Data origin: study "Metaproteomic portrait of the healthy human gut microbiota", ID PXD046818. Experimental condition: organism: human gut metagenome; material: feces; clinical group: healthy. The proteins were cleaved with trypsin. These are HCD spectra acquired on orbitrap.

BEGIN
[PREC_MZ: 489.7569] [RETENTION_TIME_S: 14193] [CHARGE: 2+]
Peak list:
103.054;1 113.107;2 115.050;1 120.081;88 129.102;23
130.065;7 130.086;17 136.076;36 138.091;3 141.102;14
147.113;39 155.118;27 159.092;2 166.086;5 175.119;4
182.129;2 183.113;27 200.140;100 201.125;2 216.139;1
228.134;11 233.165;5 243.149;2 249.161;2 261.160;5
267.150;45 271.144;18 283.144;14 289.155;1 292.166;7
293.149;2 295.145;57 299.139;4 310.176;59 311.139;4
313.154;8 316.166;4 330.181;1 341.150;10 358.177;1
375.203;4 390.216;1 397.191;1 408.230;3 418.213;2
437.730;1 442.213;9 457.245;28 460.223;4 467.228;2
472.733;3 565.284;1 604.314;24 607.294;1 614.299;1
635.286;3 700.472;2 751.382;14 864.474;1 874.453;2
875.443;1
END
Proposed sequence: NLFFFYK
Certainty: 0.99
Elemental formula: C52H67N9O10 | Calculated monoisotopic mass: 977.5011 Da | Cleavages seen: 6 of 6 | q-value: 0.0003 | Neutral mass: 977.499 Da
What each peak is:
immonium F 120.081
y1-H2O 129.102
y1-NH3 130.086
immonium Y 136.076
y1 147.113
a2 200.140
b2 228.134
internal LF-CO 233.165
internal LF 261.160
internal FF-CO 267.150
internal FY-CO 283.144
y2-H2O 292.166
y2-NH3 293.149
internal FF 295.145
y2 310.176
internal FY 311.139
b3-NH3 358.177
b3 375.203
internal LFF 408.230
internal FFF 442.213
y3 457.245
y4 604.314
y5 751.382
y6 864.474